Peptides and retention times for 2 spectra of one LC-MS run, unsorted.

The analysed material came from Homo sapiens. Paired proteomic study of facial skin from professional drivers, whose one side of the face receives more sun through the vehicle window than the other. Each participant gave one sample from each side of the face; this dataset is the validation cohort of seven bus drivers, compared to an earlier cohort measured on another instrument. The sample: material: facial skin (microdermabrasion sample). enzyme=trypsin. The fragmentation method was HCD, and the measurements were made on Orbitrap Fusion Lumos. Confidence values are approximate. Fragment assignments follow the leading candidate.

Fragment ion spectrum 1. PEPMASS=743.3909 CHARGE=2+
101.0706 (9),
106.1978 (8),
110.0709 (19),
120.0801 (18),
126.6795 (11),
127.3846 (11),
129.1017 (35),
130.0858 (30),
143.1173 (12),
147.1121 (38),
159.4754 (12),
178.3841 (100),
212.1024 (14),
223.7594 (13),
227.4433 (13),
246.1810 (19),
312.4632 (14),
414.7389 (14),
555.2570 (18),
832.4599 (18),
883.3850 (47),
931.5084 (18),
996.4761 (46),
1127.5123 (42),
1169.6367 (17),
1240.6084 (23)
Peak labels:
| m/z | ion |
|---|---|
| 147.1121 | y1 +K |
| 246.1810 | y2 +V |
| 832.4599 | y7 |
| 1169.6367 | y10 +THV |
| 555.2570 | b5 |
| 883.3850 | b8 +VND |
| 996.4761 | b9 +L |
| 1127.5123 | b10 +M |
| 1240.6084 | b11 +L |
| 129.1017 | y1-H2O |
| 130.0858 | y1-NH3 |
| 101.0706 | imm Q |
| 110.0709 | imm H |
Best hit: STQTHVNDLMLVK [very strong, 99%]
Eluted at 42.6 min

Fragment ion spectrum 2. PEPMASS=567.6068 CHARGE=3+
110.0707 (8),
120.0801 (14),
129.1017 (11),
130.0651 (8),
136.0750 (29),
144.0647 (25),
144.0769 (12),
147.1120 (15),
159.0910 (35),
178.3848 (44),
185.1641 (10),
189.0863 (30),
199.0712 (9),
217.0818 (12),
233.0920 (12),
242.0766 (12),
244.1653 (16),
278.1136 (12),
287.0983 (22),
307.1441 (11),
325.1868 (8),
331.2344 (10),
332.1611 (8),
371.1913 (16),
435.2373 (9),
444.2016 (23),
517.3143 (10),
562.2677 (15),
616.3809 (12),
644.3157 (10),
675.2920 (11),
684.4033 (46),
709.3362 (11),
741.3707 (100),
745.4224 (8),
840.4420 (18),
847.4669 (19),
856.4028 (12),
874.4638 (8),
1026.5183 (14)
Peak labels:
| m/z | ion |
|---|---|
| 147.1120 | y1 +K |
| 307.1441 | y2 +C[Carbamidomethyl] |
| 444.2016 | y3 +H |
| 644.3157 | y5 +SI |
| 741.3707 | y6 +P |
| 371.1913 | y6++ |
| 840.4420 | y7 +V |
| 1026.5183 | y8 +W |
| 217.0818 | b2 +DT |
| 675.2920 | b7 |
| 129.1017 | y1-H2O |
| 199.0712 | b2-H2O |
| 189.0863 | a2 |
| 435.2373 | int(PSIH) |
| 110.0707 | imm H |
| 159.0910 | imm W |
Best hit: DTGSSNLWVPSIHC[Carbamidomethyl]K [very strong, 99%]
Eluted at 52.2 min